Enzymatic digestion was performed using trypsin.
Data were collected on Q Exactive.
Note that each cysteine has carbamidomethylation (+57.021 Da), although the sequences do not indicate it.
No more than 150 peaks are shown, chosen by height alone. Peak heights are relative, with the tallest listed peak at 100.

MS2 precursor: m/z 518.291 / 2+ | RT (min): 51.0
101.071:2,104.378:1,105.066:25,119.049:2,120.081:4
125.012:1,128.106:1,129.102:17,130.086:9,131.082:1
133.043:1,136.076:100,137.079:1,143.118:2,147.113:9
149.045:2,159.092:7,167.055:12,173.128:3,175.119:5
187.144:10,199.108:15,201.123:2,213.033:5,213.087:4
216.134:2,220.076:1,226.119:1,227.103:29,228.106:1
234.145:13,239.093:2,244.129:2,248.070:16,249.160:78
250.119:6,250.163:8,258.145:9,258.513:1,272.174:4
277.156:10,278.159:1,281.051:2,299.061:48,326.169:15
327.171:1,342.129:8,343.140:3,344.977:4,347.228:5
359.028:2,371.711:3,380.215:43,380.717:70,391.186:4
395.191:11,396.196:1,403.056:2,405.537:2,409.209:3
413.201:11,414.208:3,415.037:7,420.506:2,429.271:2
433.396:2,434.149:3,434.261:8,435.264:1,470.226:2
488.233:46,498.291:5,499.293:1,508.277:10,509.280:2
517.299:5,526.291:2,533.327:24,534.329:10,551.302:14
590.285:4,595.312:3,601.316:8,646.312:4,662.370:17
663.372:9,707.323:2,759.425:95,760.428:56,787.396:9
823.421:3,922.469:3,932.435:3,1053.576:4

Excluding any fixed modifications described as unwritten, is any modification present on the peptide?
None.

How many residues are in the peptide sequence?
Peptide length = 9 residues.

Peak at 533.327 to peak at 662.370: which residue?
Measured gap 129.043 versus residue mass 129.043: a match to glutamate (E).

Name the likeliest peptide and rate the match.
LYPEVSISK
Probability: 99%

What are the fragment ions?
  129.102 y1-H2O
  130.086 y1-NH3
  136.076 Imm-Y
  137.079 Imm-Y isotope
  147.113 y1
  173.128 int SI-CO
  199.108 int PE-CO
  201.123 int SI
  216.134 y2-H2O
  227.103 int PE
  228.106 int PE isotope
  234.145 y2
  249.160 a2
  250.163 a2 isotope
  277.156 b2
  278.159 b2 isotope
  326.169 int PEV
  327.171 int PEV isotope
  347.228 y3
  380.215 y7++
  413.201 int PEVS
  414.208 int PEVS isotope
  434.261 y4
  435.264 y4 isotope
  533.327 y5
  534.329 y5 isotope
  662.370 y6
  663.372 y6 isotope
  759.425 y7
  760.428 y7 isotope
Probably mixed in: SCWIPDEK, charge 2, m/z 517.73; its peaks: b2 248.070, b3 434.149, y4 488.233, y5 601.316, y6 787.396